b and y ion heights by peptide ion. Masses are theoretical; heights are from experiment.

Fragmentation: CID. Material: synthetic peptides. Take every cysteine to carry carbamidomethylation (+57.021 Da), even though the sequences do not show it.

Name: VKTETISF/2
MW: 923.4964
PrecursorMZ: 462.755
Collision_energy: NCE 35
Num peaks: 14
166.086 40 y1
228.171 21 b2
229.634 2 b4²⁺
253.118 88 y2
329.218 2 b3
366.202 11 y3
380.216 9 b7²⁺
467.250 6 y4
559.309 11 b5
596.293 2 y5
672.393 100 b6
697.340 39 y6
759.425 67 b7
825.435 6 y7

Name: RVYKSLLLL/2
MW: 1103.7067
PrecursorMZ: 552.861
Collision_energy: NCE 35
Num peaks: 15
245.186 19 y2
256.177 4 b2
358.270 3 y3
374.229 8 b6²⁺
419.240 21 b3
430.771 38 b7²⁺
471.354 1 y4
474.810 6 y8²⁺
487.313 100 b8²⁺
547.335 38 b4
634.367 6 b5
686.481 1 y6
747.451 24 b6
860.535 50 b7
973.619 4 b8

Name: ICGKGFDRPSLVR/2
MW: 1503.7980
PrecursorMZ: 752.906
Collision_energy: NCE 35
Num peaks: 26
274.122 7 b2
331.143 2 b3
364.232 9 y6²⁺
387.271 2 y3
421.746 1 y7²⁺
459.238 4 b4
474.303 4 y4
495.280 2 y8²⁺
516.260 3 b5
523.791 5 y9²⁺
559.774 3 b10²⁺
571.356 69 y5
587.838 12 y10²⁺
616.349 23 y11²⁺
663.328 7 b6
665.850 13 b12²⁺
696.364 14 y12²⁺
727.457 100 y6
778.355 66 b7
842.484 2 y7
934.456 26 b8
1031.509 2 b9
1046.574 4 y9
1118.541 2 b10
1231.625 5 b11
1330.694 36 b12

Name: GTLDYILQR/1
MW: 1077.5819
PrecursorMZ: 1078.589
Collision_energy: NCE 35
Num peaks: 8
416.262 1 y3
529.346 1 y4
550.251 2 b5
663.335 2 b6
692.409 100 y5
776.419 1 b7
807.436 3 y6
920.520 1 y7

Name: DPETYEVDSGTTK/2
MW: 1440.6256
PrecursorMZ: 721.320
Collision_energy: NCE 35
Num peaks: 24
213.087 4 b2
248.160 2 y2
342.130 17 b3
349.208 3 y3
406.230 6 y4
443.177 28 b4
493.262 29 y5
500.235 2 y9²⁺
606.241 15 b5
608.289 52 y6
615.280 4 y11²⁺
663.807 21 y12²⁺
707.357 46 y7
735.283 22 b6
834.352 29 b7
836.400 81 y8
949.379 12 b8
999.463 100 y9
1036.411 5 b9
1093.432 3 b10
1100.511 52 y10
1194.480 3 b11
1229.553 8 y11
1295.527 2 b12

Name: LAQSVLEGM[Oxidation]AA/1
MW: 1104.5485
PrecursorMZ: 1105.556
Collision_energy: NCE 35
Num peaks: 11
494.192 3 y5
499.287 3 b5
607.276 23 y6
612.372 9 b6
706.344 5 y7
741.414 21 b7
793.376 8 y8
798.436 8 b8
921.435 8 y9
945.471 52 b9
1016.508 100 b10

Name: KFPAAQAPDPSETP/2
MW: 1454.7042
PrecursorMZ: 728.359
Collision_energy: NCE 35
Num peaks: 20
217.118 2 y2
276.171 2 b2
444.261 1 b4
512.267 3 b10²⁺
515.298 3 b5
530.246 14 y5
620.304 5 b12²⁺
643.356 12 b6
645.273 1 y6
670.828 100 b13²⁺
714.393 13 b7
742.325 7 y7
813.362 12 y8
926.473 23 b9
941.421 2 y9
1012.458 2 y10
1110.558 2 b11
1180.548 7 y12
1239.600 14 b12
1340.648 7 b13

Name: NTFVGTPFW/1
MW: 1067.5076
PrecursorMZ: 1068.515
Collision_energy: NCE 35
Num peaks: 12
352.166 8 y2
363.166 6 b3
449.218 100 y3
462.235 4 b4
519.256 4 b5
550.266 12 y4
607.287 27 y5
620.304 43 b6
706.356 22 y6
717.357 5 b7
853.424 27 y7
864.425 36 b8

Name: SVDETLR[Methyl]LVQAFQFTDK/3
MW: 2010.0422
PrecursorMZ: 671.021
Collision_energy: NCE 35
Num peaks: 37
262.140 3 y2
302.135 3 b3
363.187 4 y3
393.195 1 y6²⁺
408.217 5 b7²⁺
428.714 1 y7²⁺
431.177 2 b4
464.759 16 b8²⁺
492.743 11 y8²⁺
510.256 10 y4
514.293 26 b9²⁺
532.225 2 b5
542.277 4 y9²⁺
578.322 16 b10²⁺
598.819 2 y10²⁺
613.841 25 b11²⁺
638.314 14 y5
645.309 3 b6
683.878 6 y11²⁺
687.375 7 b12²⁺
740.420 9 y12²⁺
751.404 9 b13²⁺
785.383 27 y6
790.943 9 y13²⁺
815.426 5 b7
824.938 12 b14²⁺
855.465 6 y14²⁺
856.420 29 y7
875.462 13 b15²⁺
912.978 100 y15²⁺
928.510 17 b8
932.976 5 b16²⁺
984.479 58 y8
1027.578 11 b9
1083.547 3 y9
1155.637 2 b10
1226.674 2 b11

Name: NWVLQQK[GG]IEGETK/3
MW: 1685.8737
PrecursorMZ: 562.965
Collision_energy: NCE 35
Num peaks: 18
248.160 3 y2
301.130 11 b2
400.198 8 b3
434.225 5 y4
459.748 3 y7²⁺
506.272 2 b7²⁺
513.282 3 b4
523.777 3 y8²⁺
587.807 5 y9²⁺
627.336 2 b9²⁺
641.341 2 b5
644.349 21 y10²⁺
676.351 7 y6
693.883 100 y11²⁺
720.367 12 b11²⁺
769.399 2 b6
770.891 1 b12²⁺
786.923 5 y12²⁺